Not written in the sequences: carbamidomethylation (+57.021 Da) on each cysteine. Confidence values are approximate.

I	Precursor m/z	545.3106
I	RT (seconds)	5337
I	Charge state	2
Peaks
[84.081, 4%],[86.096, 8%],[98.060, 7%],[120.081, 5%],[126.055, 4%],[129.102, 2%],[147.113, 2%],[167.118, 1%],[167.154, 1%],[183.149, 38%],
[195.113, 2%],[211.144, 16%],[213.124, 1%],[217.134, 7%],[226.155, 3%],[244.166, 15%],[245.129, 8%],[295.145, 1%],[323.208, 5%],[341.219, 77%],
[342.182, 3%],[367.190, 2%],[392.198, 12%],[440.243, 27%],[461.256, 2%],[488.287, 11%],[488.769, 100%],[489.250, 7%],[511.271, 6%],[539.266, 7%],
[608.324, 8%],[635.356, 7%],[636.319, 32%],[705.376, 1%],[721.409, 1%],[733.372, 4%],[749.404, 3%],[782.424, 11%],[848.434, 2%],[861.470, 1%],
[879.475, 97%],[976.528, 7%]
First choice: LPPFFFPPK
Probability correct: 0.99
Competing matches: nothing close
PTMs: none | Calculated mass: 1088.6059 Da | Precursor mass error: +0.7 ppm | Explained intensity: 93% | Bonds covered: 8 of 8 | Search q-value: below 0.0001 | Taxon: Pisum sativum | Measured neutral mass: 1088.607 Da | Order taken from the database: none
What each peak is: 84.081 [imm K-NH3]; 86.096 [imm L/I]; 120.081 [imm F]; 129.102 [y1-H2O]; 147.113 [y1]; 167.118 [int PP-CO]; 183.149 [a2]; 195.113 [int PP]; 211.144 [b2]; 217.134 [int PF-CO]; 226.155 [y2-H2O]; 244.166 [y2]; 245.129 [int PF]; 295.145 [int FF]; 323.208 [y3-H2O]; 341.219 [y3]; 342.182 [int PPF]; 392.198 [int PFF]; 440.243 [y7 2+]; 488.287 [y4]; 488.769 [y8 2+]; 489.250 [int PPFF]; 539.266 [int PFFF]; 635.356 [y5]; 636.319 [int PPFFF]; 721.409 [a6]; 733.372 [int PPFFFP]; 749.404 [b6]; 782.424 [y6]; 879.475 [y7]; 976.528 [y8]

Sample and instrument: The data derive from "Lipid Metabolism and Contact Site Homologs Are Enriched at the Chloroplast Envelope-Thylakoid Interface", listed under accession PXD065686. Sample source (organism): Lathyrus oleraceus. The sample was digested using trypsin. Run on Orbitrap Eclipse.